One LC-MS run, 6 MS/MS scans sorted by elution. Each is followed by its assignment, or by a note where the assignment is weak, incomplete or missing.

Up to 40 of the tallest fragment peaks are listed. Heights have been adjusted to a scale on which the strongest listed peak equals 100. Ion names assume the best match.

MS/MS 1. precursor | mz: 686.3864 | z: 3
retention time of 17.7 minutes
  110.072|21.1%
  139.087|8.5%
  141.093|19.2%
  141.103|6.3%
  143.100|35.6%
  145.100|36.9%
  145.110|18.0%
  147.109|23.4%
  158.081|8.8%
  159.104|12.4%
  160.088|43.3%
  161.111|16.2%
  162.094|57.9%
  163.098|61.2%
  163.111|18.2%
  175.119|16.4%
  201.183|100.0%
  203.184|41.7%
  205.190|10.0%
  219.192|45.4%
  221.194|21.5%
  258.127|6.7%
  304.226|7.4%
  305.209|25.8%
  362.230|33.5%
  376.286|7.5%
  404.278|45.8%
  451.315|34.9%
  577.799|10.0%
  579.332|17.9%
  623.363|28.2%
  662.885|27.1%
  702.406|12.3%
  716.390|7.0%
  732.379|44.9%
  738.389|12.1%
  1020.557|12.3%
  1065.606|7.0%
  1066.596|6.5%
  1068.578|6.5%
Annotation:
mz,ion
451.315,y1
623.363,y3
738.389,y4
662.885,y7(2+)
362.230,b1
732.379,b5
305.209,intact tag
Putative peptide: (+304.21)-GPTGDPGK(+304.21)N(+0.98)GDK(+304.21) with an M+1 precursor [0.45]

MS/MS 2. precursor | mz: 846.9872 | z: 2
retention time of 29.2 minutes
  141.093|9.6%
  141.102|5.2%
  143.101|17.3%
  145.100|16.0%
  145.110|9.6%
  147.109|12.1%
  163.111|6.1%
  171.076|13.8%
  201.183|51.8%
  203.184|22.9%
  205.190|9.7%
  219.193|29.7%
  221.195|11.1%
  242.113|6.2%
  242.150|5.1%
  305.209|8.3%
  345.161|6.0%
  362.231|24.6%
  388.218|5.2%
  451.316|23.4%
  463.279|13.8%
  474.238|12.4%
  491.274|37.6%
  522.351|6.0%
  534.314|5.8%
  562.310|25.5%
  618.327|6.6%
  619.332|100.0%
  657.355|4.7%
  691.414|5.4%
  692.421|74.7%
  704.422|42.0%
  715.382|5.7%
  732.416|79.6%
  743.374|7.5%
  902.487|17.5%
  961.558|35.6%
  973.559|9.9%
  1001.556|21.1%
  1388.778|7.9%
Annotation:
mz,ion
451.316,y1
522.351,y2
692.421,y4
961.558,y7
362.231,b1
491.274,b2
562.310,b3
619.332,b4
732.416,b5
902.487,b7
1001.556,b8
463.279,a2
534.314,a3
704.422,a5
973.559,a8
171.076,int(P(+15.99)G)
242.113,int(P(+15.99)GA)
242.150,int(AGI)
305.209,intact tag
Putative peptide: (+304.21)-GEAGIP(+15.99)GVP(+15.99)GAK(+304.21) [0.75]

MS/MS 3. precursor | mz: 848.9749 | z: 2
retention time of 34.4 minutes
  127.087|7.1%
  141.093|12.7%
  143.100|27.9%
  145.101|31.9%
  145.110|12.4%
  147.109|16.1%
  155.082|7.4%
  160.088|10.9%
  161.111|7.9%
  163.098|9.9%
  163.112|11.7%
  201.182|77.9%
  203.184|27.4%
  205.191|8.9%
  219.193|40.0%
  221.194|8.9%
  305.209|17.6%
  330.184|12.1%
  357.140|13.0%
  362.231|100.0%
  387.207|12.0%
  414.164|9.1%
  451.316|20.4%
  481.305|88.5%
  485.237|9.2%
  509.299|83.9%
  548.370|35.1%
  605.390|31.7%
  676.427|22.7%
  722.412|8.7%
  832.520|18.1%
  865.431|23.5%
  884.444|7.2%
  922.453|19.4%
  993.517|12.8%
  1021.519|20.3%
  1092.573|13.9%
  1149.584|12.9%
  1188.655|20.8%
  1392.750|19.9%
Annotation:
mz,ion
451.316,y1
548.370,y2
605.390,y3
676.427,y4
832.520,y6
1188.655,y10
362.231,b1
509.299,b2
865.431,b6
922.453,b7
1021.519,b8
1092.573,b9
1149.584,b10
481.305,a2
127.087,int(GP-CO)
155.082,int(GP)
357.140,int(P(+15.99)GAD)
305.209,intact tag
Putative peptide: (+304.21)-GFP(+15.99)GADGVAGPK(+304.21) [0.70]

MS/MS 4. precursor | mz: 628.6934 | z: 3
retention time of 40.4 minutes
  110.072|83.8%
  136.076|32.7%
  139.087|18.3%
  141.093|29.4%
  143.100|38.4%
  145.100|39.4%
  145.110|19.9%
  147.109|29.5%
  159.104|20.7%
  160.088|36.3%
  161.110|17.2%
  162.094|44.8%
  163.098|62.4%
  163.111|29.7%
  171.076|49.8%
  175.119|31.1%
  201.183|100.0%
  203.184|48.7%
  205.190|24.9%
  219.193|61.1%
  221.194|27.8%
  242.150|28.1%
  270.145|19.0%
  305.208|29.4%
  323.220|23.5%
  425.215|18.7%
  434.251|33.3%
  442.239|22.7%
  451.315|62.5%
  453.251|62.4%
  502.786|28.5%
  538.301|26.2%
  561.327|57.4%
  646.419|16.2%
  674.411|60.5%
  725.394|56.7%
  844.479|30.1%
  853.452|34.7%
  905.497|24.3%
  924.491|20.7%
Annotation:
mz,ion
451.315,y1
905.497,b5
453.251,b5(2+)
502.786,b6(2+)
538.301,b7(2+)
Putative peptide: (+304.21)-RDTVEVALEDK(+304.21) with an M+1 precursor [0.45]

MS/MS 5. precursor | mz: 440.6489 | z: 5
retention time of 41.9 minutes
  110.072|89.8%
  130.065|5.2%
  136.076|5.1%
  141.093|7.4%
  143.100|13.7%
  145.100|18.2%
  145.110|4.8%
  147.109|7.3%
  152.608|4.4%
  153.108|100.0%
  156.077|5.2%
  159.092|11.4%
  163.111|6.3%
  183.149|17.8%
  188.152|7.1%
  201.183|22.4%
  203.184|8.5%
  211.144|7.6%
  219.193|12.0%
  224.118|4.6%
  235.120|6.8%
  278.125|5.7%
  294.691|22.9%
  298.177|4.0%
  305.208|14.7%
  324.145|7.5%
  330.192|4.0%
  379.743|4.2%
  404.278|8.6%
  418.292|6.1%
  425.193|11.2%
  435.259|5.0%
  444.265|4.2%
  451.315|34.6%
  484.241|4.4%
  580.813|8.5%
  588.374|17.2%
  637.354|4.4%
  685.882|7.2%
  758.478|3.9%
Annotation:
mz,ion
451.315,y1
588.374,y2
294.691,y2(2+)
758.478,y4
379.743,y4(2+)
444.265,y5(2+)
580.813,y8(2+)
637.354,y9(2+)
685.882,y10(2+)
404.278,b1
435.259,y5-H2O(2+)
183.149,int(PL-CO)
211.144,int(PL)
235.120,int(HP)
298.177,int(PLS)
324.145,int(WH)
425.193,int(TWH)
484.241,int(PLSAD)
110.072,imm H
159.092,imm W
305.208,intact tag
Putative peptide: (+304.21)-VTWHPLSADEGLHK(+304.21) with an M+1 precursor [0.99]
Modifications: an iTRAQ 8-plex tag on the N-terminus and an iTRAQ 8-plex tag on K14
Chemical formula: C86[13C]14H156N26[15N]2O27
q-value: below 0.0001
Residues the ladder does not order: T2-H4, S7-D9, G11-L12

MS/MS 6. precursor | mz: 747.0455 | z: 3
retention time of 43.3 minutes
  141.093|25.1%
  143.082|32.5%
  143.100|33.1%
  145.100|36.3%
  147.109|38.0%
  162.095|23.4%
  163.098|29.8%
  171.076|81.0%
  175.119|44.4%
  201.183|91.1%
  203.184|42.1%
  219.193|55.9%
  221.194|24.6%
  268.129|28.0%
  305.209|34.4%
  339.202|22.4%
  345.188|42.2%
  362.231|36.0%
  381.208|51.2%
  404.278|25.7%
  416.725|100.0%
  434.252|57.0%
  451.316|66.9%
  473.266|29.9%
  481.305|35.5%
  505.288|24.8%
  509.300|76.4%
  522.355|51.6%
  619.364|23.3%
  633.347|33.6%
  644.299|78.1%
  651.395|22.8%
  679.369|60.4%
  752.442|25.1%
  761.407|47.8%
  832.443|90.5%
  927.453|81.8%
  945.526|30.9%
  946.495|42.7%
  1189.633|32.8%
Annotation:
mz,ion
175.119,y1
345.188,y3
644.299,y6
927.453,y9
362.231,b1
509.300,b2
679.369,b4
946.495,b7
481.305,a2
268.129,int(P(+15.99)GP)
Putative peptide: (+304.21)-GFP(+15.99)GPP(+15.99)GPP(+15.99)GVP(+15.99)GLP(+15.99)GEP(+15.99)GR [0.35]

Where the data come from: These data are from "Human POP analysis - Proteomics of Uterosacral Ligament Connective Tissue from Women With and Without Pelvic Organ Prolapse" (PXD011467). Taxonomy: Homo sapiens. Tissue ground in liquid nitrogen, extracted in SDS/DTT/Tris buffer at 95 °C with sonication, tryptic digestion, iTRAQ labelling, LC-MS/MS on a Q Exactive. Sample conditions: material: uterosacral ligament connective tissue. Digestion was done with trypsin. Instrument of acquisition: Q Exactive.